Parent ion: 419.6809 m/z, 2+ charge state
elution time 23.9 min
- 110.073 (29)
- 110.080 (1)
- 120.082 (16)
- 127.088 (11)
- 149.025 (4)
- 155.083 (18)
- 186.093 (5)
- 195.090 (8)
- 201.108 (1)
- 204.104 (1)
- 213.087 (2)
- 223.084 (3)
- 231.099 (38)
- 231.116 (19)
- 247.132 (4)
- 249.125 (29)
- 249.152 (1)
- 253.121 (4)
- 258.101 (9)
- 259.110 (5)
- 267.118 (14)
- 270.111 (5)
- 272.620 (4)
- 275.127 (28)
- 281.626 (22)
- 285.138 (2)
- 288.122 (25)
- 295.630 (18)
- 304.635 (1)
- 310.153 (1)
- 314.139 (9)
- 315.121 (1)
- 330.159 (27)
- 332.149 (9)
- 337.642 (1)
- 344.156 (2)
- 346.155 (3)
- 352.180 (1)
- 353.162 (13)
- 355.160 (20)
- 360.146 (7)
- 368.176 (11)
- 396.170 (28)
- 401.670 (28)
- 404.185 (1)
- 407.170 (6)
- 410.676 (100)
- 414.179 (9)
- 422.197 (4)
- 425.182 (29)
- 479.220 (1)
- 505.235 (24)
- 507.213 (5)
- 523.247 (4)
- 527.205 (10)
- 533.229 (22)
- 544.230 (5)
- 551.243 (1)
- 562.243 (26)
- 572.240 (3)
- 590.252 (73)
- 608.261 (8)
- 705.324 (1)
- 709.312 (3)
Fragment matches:
231.099	y2 +PD
288.122	y3 +G
425.182	y4 +H
562.243	y5 +H
281.626	y5++
709.312	y6 +F
355.160	y6++
414.179	b3 +EFH
551.243	b4 +H
608.261	b5 +G
304.635	b5++
705.324	b6 +P
353.162	b6++
213.087	y2-H2O
270.111	y3-H2O
407.170	y4-H2O
544.230	y5-H2O
272.620	y5-H2O++
346.155	y6-H2O++
259.110	b2-H2O
396.170	b3-H2O
533.229	b4-H2O
267.118	b4-H2O++
590.252	b5-H2O
295.630	b5-H2O++
344.156	b6-H2O++
249.125	a2
523.247	a4
410.676	p-H2O++
127.088	int. GP-CO
155.083	int. GP
195.090	int. HG
247.132	int. HH-CO
275.127	int. HH
285.138	int. FH
332.149	int. HHG
422.197	int. FHH
479.220	int. FHHG
110.073	imm. H
120.082	imm. F
Sequence: EFHHGPD
Match confidence: 99%
PTMs: none; Chemical formula: C37H47N11O12; Monoisotopic mass: 837.3406 Da; Error: +8.0 ppm; Intensity explained: 78%; Organism: Homo sapiens; Measured neutral mass: 837.347 Da

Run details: The specimen is from Homo sapiens. Fragmentation technique: HCD.